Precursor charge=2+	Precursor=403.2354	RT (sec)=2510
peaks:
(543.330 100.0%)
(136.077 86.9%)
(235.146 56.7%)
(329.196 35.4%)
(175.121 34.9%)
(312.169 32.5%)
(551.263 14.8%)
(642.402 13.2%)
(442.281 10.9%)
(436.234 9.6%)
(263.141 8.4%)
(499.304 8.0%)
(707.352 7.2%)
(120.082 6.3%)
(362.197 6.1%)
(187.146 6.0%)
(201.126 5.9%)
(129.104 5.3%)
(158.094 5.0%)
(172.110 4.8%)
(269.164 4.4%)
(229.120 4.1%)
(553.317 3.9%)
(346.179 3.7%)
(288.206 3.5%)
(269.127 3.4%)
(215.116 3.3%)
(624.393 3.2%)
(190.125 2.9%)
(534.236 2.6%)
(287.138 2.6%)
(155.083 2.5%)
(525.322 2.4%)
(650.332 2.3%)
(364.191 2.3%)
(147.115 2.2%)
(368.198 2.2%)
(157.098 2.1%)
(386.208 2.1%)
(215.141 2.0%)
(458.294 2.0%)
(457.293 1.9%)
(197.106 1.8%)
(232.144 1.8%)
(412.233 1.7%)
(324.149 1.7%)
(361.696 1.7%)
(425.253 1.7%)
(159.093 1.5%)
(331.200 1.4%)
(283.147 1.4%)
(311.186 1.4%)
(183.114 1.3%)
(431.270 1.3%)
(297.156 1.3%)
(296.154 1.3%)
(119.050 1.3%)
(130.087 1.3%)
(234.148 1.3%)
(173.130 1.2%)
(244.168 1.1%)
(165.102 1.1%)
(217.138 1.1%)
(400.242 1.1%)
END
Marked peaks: y5 543.330, imm(Y) 136.077, a2 235.146, y3 329.196, y1 175.121, y3-NH3 312.169, y6 642.402, y4 442.281, b2 263.141, int. TL-CO 187.146, int. VT 201.126, y1-NH3 158.094, b3-H2O 346.179, y2-NH3 215.116, y6-H2O 624.393, int. PG 155.083, y5-H2O 525.322, b3 364.191, int. TL 215.141, y2 232.144, y4-NH3 425.253, y3-H2O 311.186, int. VT-H2O 183.114, int. VT-CO 173.130
What it could be:
1. YVTLPGR (near certain, 99%)
Modifications: none; Theoretical neutral mass: 804.4494 Da; Cleavages seen: 6 of 6; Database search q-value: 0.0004; Neutral mass: 804.456 Da; Order not fixed by the main ion series: none

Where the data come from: Digestion protease: trypsin. Measured on Orbitrap Fusion Lumos (HCD).